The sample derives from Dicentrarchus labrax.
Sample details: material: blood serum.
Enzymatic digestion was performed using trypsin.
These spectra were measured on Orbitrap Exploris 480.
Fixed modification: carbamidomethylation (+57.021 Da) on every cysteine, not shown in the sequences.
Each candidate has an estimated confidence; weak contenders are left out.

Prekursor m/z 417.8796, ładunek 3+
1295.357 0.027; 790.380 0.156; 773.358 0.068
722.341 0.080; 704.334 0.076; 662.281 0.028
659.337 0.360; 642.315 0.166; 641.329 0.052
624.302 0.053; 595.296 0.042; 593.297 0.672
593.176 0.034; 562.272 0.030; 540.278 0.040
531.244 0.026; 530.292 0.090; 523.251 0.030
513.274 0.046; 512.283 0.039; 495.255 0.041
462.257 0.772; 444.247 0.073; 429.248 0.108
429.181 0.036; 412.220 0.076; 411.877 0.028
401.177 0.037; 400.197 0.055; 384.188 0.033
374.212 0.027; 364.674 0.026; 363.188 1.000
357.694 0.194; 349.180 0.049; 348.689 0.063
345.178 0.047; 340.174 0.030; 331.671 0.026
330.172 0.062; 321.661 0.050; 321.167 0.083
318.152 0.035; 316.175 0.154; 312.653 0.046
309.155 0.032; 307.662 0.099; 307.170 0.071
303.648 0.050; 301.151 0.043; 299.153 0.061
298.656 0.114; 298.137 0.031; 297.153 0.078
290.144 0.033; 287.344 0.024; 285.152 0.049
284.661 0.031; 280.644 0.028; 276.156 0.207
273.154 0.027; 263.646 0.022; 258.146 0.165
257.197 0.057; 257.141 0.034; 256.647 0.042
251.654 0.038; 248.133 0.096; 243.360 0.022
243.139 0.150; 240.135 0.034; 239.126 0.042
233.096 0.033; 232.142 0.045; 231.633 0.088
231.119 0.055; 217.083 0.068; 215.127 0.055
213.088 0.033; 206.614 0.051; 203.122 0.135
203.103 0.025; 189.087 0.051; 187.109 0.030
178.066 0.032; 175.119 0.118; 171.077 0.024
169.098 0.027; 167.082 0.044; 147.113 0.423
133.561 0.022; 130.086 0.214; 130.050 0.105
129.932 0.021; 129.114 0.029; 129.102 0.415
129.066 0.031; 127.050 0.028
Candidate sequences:
1) KKGDTEMVSEK (99%)
Formula: C51H90N14O20S
Calculated monoisotopic mass: 1250.6177 Da
Mass error: -0.5 ppm
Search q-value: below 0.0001
Protein: Putative IL-4 receptor (LOC127352297, A0A8C4IMX8)
Species: Dicentrarchus labrax
Measured neutral mass: 1250.617 Da
Stretches of unproven order: G3-D4
Annotated peaks: y1 +K 147.113 | y2 +E 276.156 | y3 +S 363.188 | y4 +V 462.257 | y4^2+ 231.633 | y5 +M 593.297 | y5^2+ 297.153 | y6 +E 722.341 | y10^2+ 562.272 | b2 +KK 257.197 | b2^2+ 129.102 | b4 +GD 429.248 | b4^2+ 215.127 | b5 +T 530.292 | b6 +E 659.337 | b6^2+ 330.172 | b7 +M 790.380 | y1-NH3 130.086 | y2-H2O 258.146 | y3-H2O 345.178 | y4-H2O 444.247 | y6-H2O 704.334 | b4-NH3 412.220 | b4-NH3^2+ 206.614 | b5-H2O 512.283 | b5-H2O^2+ 256.647 | b5-NH3^2+ 257.141 | b6-H2O 641.329 | b6-NH3 642.315 | b6-H2O^2+ 321.167 | b6-NH3^2+ 321.661 | b7-NH3 773.358 | prec-H2O^3+ 411.877 | internal-VS-H2O 169.098 | internal-VS 187.109 | internal-DT-CO 189.087 | internal-MV-CO 203.122 | internal-DT 217.083 | internal-MV 231.119 | internal-KGD 301.151